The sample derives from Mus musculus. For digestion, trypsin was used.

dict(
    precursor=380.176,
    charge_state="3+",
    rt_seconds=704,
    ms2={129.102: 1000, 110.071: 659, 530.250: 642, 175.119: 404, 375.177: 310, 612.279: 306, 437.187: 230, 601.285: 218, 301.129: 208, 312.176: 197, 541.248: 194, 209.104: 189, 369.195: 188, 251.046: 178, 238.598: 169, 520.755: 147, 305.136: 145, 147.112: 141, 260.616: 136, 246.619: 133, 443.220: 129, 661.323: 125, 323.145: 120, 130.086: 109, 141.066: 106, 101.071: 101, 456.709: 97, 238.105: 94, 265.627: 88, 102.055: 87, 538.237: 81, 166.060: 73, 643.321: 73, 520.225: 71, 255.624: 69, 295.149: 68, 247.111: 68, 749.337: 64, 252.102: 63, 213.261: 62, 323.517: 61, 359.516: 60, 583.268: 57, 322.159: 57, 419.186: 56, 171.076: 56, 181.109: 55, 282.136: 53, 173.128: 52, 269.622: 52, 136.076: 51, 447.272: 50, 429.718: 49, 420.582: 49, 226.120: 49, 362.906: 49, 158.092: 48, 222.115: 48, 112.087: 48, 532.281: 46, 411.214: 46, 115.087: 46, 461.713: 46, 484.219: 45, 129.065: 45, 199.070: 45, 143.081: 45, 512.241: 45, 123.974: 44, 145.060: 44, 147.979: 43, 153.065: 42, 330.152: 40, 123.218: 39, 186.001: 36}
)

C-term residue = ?
Arginine, R.

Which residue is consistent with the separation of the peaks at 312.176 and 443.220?
Taking the difference yields 131.044, in agreement with methionine (M), residue mass 131.040.

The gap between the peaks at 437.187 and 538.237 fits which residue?
Gap 101.050: threonine (T), residue mass 101.048.

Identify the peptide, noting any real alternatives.
HANNTASMHR
How sure: 0.99
Other candidates: -

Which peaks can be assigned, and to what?
175.119,y1+
312.176,y2+
443.220,y3+
222.115,y3++
530.250,y4+
265.627,y4++
601.285,y5+
209.104,b2+
323.145,b3+
437.187,b4+
538.237,b5+
269.622,b5++
305.136,b6++
158.092,y1-NH3+
512.241,y4-H2O+
583.268,y5-H2O+
456.709,y8-H2O++
419.186,b4-H2O+
520.225,b5-H2O+
260.616,b5-H2O++
181.109,a2+
295.149,a3+
110.071,imm(H)
112.087,imm(R-NH3)

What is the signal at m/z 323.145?
You are looking at b3+ at m/z 323.145, which corresponds to the first 3 residues (HAN), charge 1+.

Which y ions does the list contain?
y1, y2, y3, y4 and y5.

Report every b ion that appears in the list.
b2, b3, b4, b5 and b6.

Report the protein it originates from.
Cannabinoid receptor 1 (Cnr1, P47746), residues 436 to 445.